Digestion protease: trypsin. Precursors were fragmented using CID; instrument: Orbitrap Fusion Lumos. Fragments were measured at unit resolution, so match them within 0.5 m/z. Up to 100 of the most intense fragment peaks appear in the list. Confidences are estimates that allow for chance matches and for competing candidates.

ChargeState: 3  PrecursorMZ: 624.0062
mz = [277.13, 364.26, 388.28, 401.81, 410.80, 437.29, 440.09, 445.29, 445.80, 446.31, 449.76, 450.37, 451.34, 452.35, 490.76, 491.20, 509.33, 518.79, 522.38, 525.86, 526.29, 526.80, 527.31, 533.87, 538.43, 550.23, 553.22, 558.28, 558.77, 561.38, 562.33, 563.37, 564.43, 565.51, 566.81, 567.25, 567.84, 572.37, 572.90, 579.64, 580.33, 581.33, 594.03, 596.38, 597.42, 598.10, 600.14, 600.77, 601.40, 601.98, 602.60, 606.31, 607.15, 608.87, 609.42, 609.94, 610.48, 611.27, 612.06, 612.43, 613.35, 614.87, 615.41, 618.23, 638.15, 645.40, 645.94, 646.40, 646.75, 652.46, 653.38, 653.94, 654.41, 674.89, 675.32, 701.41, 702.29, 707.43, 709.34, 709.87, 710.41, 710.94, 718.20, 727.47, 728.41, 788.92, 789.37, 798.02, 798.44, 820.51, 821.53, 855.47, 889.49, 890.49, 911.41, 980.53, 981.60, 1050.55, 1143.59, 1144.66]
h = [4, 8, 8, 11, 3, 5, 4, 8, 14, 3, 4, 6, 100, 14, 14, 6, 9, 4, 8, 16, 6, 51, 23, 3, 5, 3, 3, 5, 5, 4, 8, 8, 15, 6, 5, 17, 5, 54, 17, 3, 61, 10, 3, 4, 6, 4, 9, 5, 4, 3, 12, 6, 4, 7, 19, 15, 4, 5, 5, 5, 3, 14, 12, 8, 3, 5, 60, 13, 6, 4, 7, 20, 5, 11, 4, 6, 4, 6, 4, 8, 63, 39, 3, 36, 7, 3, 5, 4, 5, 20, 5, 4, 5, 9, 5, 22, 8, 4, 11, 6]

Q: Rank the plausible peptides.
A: [+304.2071]-GFPTIC[+57.0215]YFEK[+304.2071] - 99%

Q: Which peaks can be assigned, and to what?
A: 364.26 [y3^2], 401.81 [b5-18^2], 410.80 [b5^2], 445.80 [y4^2], 451.34 [y1], 452.35 [y1 iso1], 490.76 [b6^2], 509.33 [b2], 525.86 [y5^2], 562.33 [y2-18], 563.37 [y2-17 or b7-18^2], 572.37 [b7^2], 580.33 [y2], 581.33 [y2 iso1], 606.31 [b3], 618.23 [precursor-18^3], 645.94 [b8^2], 707.43 [b4], 710.41 [b9^2], 727.47 [y3], 728.41 [y3 iso1], 820.51 [b5], 821.53 [b5 iso1], 890.49 [y4], 980.53 [b6], 981.60 [b6 iso1], 1050.55 [y5], 1143.59 [b7], 1144.66 [b7 iso1]

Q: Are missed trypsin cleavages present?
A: There are none.

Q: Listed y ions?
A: y1, y2, y3, y4 and y5.